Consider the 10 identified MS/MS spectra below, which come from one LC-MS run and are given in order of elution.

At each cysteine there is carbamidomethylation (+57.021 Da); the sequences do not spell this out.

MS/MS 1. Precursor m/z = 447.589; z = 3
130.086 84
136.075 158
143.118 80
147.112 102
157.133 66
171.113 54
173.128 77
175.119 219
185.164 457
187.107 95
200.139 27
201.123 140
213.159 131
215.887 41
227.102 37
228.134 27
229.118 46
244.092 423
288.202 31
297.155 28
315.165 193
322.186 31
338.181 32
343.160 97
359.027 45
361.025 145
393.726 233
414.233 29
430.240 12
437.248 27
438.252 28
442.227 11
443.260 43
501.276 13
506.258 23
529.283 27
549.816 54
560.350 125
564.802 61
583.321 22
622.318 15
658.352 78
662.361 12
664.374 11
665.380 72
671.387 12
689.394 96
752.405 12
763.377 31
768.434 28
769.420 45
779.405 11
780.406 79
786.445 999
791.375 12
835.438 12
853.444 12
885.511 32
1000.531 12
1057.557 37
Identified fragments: {"y(1) +K": 147.112, "y(5)": 560.350, "y(6) +E": 689.394, "y(7) +P": 786.445, "y(7)++": 393.726, "y(8) +V": 885.511, "y(8)++": 443.260, "y(9) +D": 1000.531, "y(10) +G": 1057.557, "y(10)++": 529.283, "y(11)++ +A": 564.802, "b(2) +IV": 213.159, "y(1)-NH3": 130.086, "y(2)-NH3": 187.107, "y(6)-H2O": 671.387, "y(7)-H2O": 768.434, "y(7)-NH3": 769.420, "a(2)": 185.164, "internal VA-CO": 143.118, "internal VA": 171.113, "internal SL-CO": 173.128, "internal SL": 201.123, "internal PE": 227.102, "internal VAG": 228.134, "internal AGD": 244.092, "internal VAGD": 343.160, "internal PESLR": 583.321}
Call: IVAGDVPESLRGK
Posterior probability: 0.99
Modified residues: none
Molecular formula: C58H101N17O19
Backbone bonds with an ion: 8 of 12
Precursor neutral mass: 1339.745 Da
Order not shown by the fragments: I1-V2, S9-G12

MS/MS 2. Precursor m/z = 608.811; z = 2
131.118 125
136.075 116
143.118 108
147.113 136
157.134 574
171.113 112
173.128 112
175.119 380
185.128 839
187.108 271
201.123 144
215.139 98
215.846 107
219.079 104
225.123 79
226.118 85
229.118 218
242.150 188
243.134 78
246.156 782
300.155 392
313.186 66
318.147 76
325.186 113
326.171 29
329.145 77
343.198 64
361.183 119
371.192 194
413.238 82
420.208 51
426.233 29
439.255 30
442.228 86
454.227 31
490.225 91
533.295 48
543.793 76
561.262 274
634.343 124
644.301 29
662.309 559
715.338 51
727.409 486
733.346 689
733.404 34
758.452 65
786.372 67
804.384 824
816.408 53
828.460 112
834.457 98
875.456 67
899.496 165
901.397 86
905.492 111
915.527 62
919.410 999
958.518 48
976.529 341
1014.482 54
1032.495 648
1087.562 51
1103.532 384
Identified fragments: {"y(1) +R": 175.119, "y(2) +A": 246.156, "y(3) +D": 361.183, "y(4) +E": 490.225, "y(5) +A": 561.262, "y(6) +T": 662.309, "y(7) +A": 733.346, "y(8) +A": 804.384, "y(9) +D": 919.410, "y(10) +L": 1032.495, "y(11) +A": 1103.532, "b(2) +IA": 185.128, "b(4) +LD": 413.238, "y(6)-H2O": 644.301, "y(7)-H2O": 715.338, "y(8)-H2O": 786.372, "y(9)-H2O": 901.397, "y(10)-H2O": 1014.482, "a(2)": 157.134, "internal LD-CO": 201.123, "internal LD": 229.118, "internal ALD": 300.155, "internal ALDA": 371.192}
Call: IALDAATAEDAR
Posterior probability: 0.99
Modified residues: none
Molecular formula: C50H85N15O20
Backbone bonds with an ion: 11 of 11
Precursor neutral mass: 1215.607 Da
Order not shown by the fragments: none

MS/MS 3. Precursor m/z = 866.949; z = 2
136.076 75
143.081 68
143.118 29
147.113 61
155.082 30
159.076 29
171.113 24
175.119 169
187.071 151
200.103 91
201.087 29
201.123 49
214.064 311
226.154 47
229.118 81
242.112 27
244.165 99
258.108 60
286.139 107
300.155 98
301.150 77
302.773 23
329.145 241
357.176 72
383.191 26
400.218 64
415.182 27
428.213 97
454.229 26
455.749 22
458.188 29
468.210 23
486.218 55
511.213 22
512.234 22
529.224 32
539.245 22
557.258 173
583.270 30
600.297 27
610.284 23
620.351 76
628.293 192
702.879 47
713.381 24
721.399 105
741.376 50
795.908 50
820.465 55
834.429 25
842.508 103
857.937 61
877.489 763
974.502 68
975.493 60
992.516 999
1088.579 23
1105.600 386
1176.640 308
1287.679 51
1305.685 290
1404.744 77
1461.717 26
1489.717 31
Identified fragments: {"y(1) +K": 147.113, "y(2) +P": 244.165, "y(5) +GRY": 620.351, "y(6) +T": 721.399, "y(7) +V": 820.465, "y(8) +G": 877.489, "y(9) +D": 992.516, "y(10) +I": 1105.600, "y(11) +A": 1176.640, "y(12) +E": 1305.685, "y(13) +V": 1404.744, "y(13)++": 702.879, "y(15)++ +GE": 795.908, "b(2) +AA": 143.081, "b(3) +G": 200.103, "b(4) +E": 329.145, "b(5) +V": 428.213, "b(6) +E": 557.258, "b(7) +A": 628.293, "b(8) +I": 741.376, "b(15)": 1489.717, "y(2)-H2O": 226.154, "y(9)-H2O": 974.502, "y(9)-NH3": 975.493, "y(10)-NH3": 1088.579, "y(12)-H2O": 1287.679, "b(6)-H2O": 539.245, "b(7)-H2O": 610.284, "a(4)": 301.150, "a(5)": 400.218, "a(7)": 600.297, "a(8)": 713.381, "prec-H2O++": 857.937, "internal TG": 159.076, "internal GE": 187.071, "internal EA": 201.087, "internal VT": 201.123, "internal EV": 229.118, "internal AGE": 258.108, "internal GEV": 286.139, "internal VEA": 300.155, "internal AGEV": 357.176, "internal GEVE": 415.182, "immonium Y": 136.076}
Call: AAGEVEAIDGVTGRYPK
Posterior probability: 0.99
Modified residues: none
Molecular formula: C75H121N21O26
Backbone bonds with an ion: 13 of 16
Precursor neutral mass: 1731.883 Da
Order not shown by the fragments: G13-Y15

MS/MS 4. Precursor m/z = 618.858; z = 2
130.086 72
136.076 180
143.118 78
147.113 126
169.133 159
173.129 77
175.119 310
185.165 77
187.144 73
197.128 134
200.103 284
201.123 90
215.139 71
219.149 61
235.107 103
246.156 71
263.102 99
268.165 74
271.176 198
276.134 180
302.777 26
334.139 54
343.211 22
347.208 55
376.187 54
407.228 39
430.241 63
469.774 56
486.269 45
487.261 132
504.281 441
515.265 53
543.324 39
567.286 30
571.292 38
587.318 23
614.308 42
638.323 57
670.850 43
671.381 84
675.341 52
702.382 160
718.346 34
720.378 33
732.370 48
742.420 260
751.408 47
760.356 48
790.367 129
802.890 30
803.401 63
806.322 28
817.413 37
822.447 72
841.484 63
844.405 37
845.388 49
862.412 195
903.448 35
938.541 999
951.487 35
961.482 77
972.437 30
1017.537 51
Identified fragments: {"y(1) +R": 175.119, "y(2) +A": 246.156, "y(3) +P": 343.211, "y(4) +S": 430.241, "y(5) +L": 543.324, "y(7) +GA": 671.381, "y(8) +A": 742.420, "y(9) +V": 841.484, "y(10) +P": 938.541, "y(10)++": 469.774, "b(3) +AAG": 200.103, "internal PVA": 268.165}
Call: AAGVPVAGALSPAR
Posterior probability: 0.99
Modified residues: none
Molecular formula: C54H93N17O16
Backbone bonds with an ion: 10 of 13
Precursor neutral mass: 1235.701 Da
Order not shown by the fragments: A1-G3, G8-A9

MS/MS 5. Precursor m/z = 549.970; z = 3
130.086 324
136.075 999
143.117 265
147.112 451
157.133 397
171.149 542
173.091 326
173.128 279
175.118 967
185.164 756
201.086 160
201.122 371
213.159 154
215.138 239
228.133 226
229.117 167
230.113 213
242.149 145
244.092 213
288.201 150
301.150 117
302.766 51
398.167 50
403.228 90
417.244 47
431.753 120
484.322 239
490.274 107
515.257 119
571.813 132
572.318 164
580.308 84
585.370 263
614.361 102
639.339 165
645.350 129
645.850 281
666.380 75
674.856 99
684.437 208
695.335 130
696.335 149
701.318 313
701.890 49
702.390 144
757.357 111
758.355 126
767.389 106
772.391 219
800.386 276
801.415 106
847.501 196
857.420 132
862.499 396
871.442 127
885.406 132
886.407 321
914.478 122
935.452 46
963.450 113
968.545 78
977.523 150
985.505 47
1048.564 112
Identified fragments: {"y(1) +K": 147.112, "y(5)": 666.380, "y(7) +PV": 862.499, "y(7)++": 431.753, "y(8) +D": 977.523, "y(9) +A": 1048.564, "y(12)++ +GAT": 639.339, "y(13)++ +A": 674.856, "y(1)-NH3": 130.086, "a(2)": 171.149, "internal TAG": 230.113, "internal TAGA": 301.150, "immonium Y": 136.075}
Call: VVTAGATADPVKDYLK
Posterior probability: 0.90
Modified residues: none
Molecular formula: C74H122N18O24
Backbone bonds with an ion: 7 of 15
Precursor neutral mass: 1646.888 Da
Order not shown by the fragments: V1-T3, G5-T7, P10-V11, K12-L15

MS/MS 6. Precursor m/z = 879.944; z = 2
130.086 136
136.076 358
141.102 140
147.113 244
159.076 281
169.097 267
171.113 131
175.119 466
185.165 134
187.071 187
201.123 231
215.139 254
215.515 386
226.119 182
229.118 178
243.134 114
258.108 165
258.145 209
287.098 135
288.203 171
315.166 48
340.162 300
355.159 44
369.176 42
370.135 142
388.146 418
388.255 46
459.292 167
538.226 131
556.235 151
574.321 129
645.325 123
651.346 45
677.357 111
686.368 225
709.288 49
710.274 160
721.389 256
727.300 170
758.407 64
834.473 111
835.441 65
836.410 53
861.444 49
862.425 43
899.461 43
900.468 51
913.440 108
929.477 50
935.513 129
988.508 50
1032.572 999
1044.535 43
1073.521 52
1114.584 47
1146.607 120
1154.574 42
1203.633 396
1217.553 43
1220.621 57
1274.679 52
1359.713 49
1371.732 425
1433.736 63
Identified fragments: {"y(1) +K": 147.113, "y(3) +IQ": 388.255, "y(4) +A": 459.292, "y(5) +D": 574.321, "y(6) +F": 721.389, "y(7) +L": 834.473, "y(8) +T": 935.513, "y(9) +P": 1032.572, "y(10) +N": 1146.607, "y(11) +G": 1203.633, "y(12) +A": 1274.679, "y(13) +P": 1371.732, "y(13)++": 686.368, "b(2) +TG": 159.076, "b(5) +GGD": 388.146, "b(7) +PA": 556.235, "b(9) +GN": 727.300, "y(1)-NH3": 130.086, "y(2)-NH3": 258.145, "y(13)-H2O++": 677.357, "b(5)-H2O": 370.135, "b(7)-H2O": 538.226, "b(9)-H2O": 709.288, "b(9)-NH3": 710.274, "internal PA-CO": 141.102, "internal PA": 169.097, "internal DA": 187.071, "internal TL": 215.139, "internal PAG": 226.119, "internal GGGD": 287.098, "internal PAGN": 340.162, "internal PTLFDA": 645.325}
Call: TGGGDPAGNPTLFDAIQK
Posterior probability: 0.90
Modified residues: none
Molecular formula: C76H119N21O27
Backbone bonds with an ion: 13 of 17
Precursor neutral mass: 1757.873 Da
Order not shown by the fragments: T1-G2, G3-D5, I16-Q17

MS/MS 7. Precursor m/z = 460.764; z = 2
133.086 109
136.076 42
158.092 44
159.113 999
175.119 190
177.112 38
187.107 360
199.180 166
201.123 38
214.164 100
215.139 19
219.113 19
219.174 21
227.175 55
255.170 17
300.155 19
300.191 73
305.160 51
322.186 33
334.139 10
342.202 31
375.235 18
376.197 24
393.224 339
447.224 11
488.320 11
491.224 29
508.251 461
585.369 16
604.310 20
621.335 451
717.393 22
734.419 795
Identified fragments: {"y(1) +R": 175.119, "y(2) +F": 322.186, "y(3) +A": 393.224, "y(4) +D": 508.251, "y(5) +L": 621.335, "y(6) +L": 734.419, "b(2) +SV": 187.107, "b(3) +L": 300.191, "y(1)-NH3": 158.092, "y(2)-NH3": 305.160, "y(3)-NH3": 376.197, "y(4)-NH3": 491.224, "y(5)-NH3": 604.310, "y(6)-NH3": 717.393, "a(2)": 159.113, "internal LL-CO": 199.180, "internal AF": 219.113, "internal LL": 227.175, "internal LDA": 300.155, "internal DAF": 334.139, "internal LLD": 342.202, "internal LDAF": 447.224}
Call: SVLLDAFR
Posterior probability: 0.99
Modified residues: none
Molecular formula: C42H69N11O12
Backbone bonds with an ion: 6 of 7
Precursor neutral mass: 919.513 Da
Order not shown by the fragments: S1-V2

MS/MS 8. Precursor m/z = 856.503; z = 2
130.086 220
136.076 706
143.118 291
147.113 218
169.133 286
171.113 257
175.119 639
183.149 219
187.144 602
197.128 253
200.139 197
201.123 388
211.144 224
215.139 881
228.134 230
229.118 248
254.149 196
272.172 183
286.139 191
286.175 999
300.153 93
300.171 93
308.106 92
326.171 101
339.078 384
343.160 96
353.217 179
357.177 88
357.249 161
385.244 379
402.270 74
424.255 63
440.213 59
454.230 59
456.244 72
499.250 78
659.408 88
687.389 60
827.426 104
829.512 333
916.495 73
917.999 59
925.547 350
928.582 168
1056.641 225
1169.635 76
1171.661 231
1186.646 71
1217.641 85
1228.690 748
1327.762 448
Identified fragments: {"y(1) +K": 147.113, "y(4) +LAA": 402.270, "y(7) +SAV": 659.408, "y(9) +GL": 829.512, "y(10) +V": 928.582, "y(12) +GA": 1056.641, "y(13) +D": 1171.661, "y(14) +G": 1228.690, "y(15) +V": 1327.762, "b(2) +TI": 215.139, "b(3) +A": 286.175, "b(4) +V": 385.244, "y(1)-NH3": 130.086, "y(2)-H2O": 200.139, "y(2)-NH3": 201.123, "b(2)-H2O": 197.128, "a(2)": 187.144, "a(4)": 357.249, "internal AV-CO": 143.118, "internal AV": 171.113, "internal GAV": 228.134, "internal DGAV": 343.160}
Call: TIAVVGDGAVGLSAVLAAK
Posterior probability: 0.99
Modified residues: none
Molecular formula: C76H134N20O24
Backbone bonds with an ion: 11 of 18
Precursor neutral mass: 1710.991 Da
Order not shown by the fragments: T1-I2, G8-A9, G11-L12, S13-V15, L16-A18

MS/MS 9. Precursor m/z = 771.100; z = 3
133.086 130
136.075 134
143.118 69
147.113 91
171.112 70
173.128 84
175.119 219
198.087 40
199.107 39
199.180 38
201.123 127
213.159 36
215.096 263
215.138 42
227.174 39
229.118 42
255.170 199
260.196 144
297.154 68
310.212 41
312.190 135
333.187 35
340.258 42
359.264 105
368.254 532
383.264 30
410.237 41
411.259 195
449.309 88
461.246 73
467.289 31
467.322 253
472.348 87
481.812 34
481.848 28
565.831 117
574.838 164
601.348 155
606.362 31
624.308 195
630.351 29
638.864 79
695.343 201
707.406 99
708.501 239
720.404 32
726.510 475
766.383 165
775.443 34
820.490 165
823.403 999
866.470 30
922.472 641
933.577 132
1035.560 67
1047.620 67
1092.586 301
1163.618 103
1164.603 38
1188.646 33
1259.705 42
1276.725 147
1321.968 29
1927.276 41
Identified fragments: {"y(1) +R": 175.119, "y(3) +AS": 333.187, "y(4) +Q": 461.246, "y(5) +Y": 624.308, "y(6) +A": 695.343, "y(7) +A": 766.383, "y(8) +G": 823.403, "y(9) +V": 922.472, "y(10) +I": 1035.560, "y(11) +G": 1092.586, "y(12) +A": 1163.618, "b(2) +TP": 199.107, "b(3) +I": 312.190, "b(4) +V": 411.259, "b(7) +PAQ": 707.406, "b(8) +L": 820.490, "b(9) +L": 933.577, "b(10) +N": 1047.620, "b(13) +TAG": 1276.725, "b(13)-NH3": 1259.705, "a(2)": 171.112, "a(4)": 383.264, "internal LL-CO": 199.180, "internal IV": 213.159, "internal LL": 227.174, "internal PAQ": 297.154, "internal PIV": 310.212, "internal PAQL": 410.237, "internal PIVPAQ": 606.362, "immonium Y": 136.075}
Call: TPIVPAQLLNTAGIVGAAYQASR
Posterior probability: 0.99
Modified residues: none
Molecular formula: C103H171N29O31
Backbone bonds with an ion: 18 of 22
Precursor neutral mass: 2310.278 Da
Order not shown by the fragments: T1-P2, P5-Q7, A21-S22

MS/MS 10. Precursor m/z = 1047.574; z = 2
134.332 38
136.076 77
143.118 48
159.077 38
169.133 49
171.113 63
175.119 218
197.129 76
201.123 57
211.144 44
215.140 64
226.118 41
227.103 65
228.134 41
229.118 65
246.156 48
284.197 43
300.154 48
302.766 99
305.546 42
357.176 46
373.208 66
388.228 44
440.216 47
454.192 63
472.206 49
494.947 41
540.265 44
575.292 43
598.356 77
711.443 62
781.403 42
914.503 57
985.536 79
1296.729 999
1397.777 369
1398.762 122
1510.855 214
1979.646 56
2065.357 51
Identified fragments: {"y(1) +R": 175.119, "y(2) +A": 246.156, "y(4) +AA": 388.228, "y(9)": 914.503, "y(10) +A": 985.536, "y(13) +PTL": 1296.729, "y(14) +T": 1397.777, "y(15) +L": 1510.855, "b(2) +GL": 171.113, "b(5)-NH3": 454.192, "b(8)-NH3": 781.403, "a(2)": 143.118, "internal LT-H2O": 197.129, "internal DL-CO": 201.123, "internal LT": 215.140, "internal VQ": 228.134, "internal DL": 229.118, "internal LAV": 284.197, "internal TPT": 300.154}
Call: GLANDLLTPTLAVQLGEAAAR
Posterior probability: 0.90
Modified residues: none
Molecular formula: C91H156N26O30
Backbone bonds with an ion: 9 of 20
Precursor neutral mass: 2093.133 Da
Order not shown by the fragments: G1-L2, A3-L6, P9-L11, V13-E17

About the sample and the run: Dental calculus demineralized, proteins extracted with a modified SP3 protocol, digested and analysed by LC-MS/MS on a Thermo Q Exactive. Sample details: organism: Homo sapiens (ancient); material: dental calculus; extract: demineralized, SP3 protein extraction. enzyme=trypsin. The mass spectrometer was Q Exactive.